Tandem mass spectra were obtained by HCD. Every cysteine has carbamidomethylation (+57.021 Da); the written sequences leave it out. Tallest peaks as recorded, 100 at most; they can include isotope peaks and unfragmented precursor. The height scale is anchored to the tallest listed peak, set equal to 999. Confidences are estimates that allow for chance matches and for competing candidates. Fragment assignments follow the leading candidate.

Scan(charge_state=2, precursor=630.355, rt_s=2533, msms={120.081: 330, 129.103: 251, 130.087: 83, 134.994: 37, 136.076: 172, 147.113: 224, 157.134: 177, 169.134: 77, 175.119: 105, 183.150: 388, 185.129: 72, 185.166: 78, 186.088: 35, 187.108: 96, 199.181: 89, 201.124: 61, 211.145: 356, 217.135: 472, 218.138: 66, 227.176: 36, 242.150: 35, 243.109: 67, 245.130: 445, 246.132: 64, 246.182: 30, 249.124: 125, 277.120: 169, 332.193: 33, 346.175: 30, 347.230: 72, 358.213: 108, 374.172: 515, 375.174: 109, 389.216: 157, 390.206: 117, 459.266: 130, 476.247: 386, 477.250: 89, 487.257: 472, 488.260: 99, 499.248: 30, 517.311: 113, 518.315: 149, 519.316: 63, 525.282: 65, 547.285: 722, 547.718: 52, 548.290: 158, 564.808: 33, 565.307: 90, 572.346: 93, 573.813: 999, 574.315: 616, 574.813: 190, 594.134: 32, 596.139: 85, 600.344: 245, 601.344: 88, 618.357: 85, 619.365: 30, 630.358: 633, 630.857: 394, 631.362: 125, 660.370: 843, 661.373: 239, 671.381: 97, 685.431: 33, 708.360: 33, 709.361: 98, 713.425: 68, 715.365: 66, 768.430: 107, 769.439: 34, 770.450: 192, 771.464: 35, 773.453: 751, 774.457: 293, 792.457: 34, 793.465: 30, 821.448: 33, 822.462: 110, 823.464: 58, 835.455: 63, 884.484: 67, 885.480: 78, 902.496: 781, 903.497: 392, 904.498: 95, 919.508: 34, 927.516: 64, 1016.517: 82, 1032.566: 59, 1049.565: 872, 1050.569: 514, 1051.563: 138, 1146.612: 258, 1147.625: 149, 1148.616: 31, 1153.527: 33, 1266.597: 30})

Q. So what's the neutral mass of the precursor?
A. 1258.695 Da, obtained as 2 × (m/z − 1.00728).

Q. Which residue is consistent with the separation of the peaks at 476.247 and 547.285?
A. It works out to 71.038, which fits alanine (A) (residue mass 71.037).

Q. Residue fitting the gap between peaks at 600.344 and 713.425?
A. The gap amounts to 113.081; the matching residue is leucine or isoleucine (L/I) at residue mass 113.084.

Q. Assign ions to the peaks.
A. 147.113 y1 +K | 332.193 y3 +GQ | 389.216 y4 +G | 476.247 y5 +S | 547.285 y6 +A | 660.370 y7 +L | 773.453 y8 +L | 902.496 y9 +E | 1049.565 y10 +F | 525.282 y10^2 | 1146.612 y11 +P | 573.813 y11^2 | 211.145 b2 +LP | 358.213 b3 +F | 487.257 b4 +E | 600.344 b5 +L | 713.425 b6 +L | 129.103 y1-H2O | 130.087 y1-NH3 | 884.484 y9-H2O | 564.808 y11-H2O^2 | 183.150 a2 | 572.346 a5 | 685.431 a6 | 630.358 prec^2 | 157.134 LA-CO internal | 185.129 LA internal | 186.088 GQ internal | 199.181 LL-CO internal | 217.135 PF-CO internal | 227.176 LL internal | 243.109 GGQ internal | 245.130 PF internal | 249.124 FE-CO internal | 277.120 FE internal | 374.172 PFE internal | 390.206 FEL internal | 671.381 PFELLA internal | 120.081 F immonium | 218.138 PF-CO internal 13C | 246.132 PF internal 13C | 375.174 PFE internal 13C | 477.250 y5 13C | 488.260 b4 13C | 548.290 y6 13C | 574.315 y11^2 13C | 574.813 y11^2 13C2 | 601.344 b5 13C | 630.857 prec^2 13C | 631.362 prec^2 13C2 | 661.373 y7 13C | 774.457 y8 13C | 903.497 y9 13C | 904.498 y9 13C2 | 1050.569 y10 13C | 1051.563 y10 13C2 | 1147.625 y11 13C

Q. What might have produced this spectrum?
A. LPFELLASGGQK (firm)

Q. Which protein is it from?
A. UBX domain-containing protein 6 (UBXN6, Q9BZV1), residues 375 to 386.

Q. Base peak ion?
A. mz=573.813; ion=y11^2; description=the last 11 residues (PFELLASGGQK), charge 2+

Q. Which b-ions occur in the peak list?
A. b2, b3, b4, b5 and b6.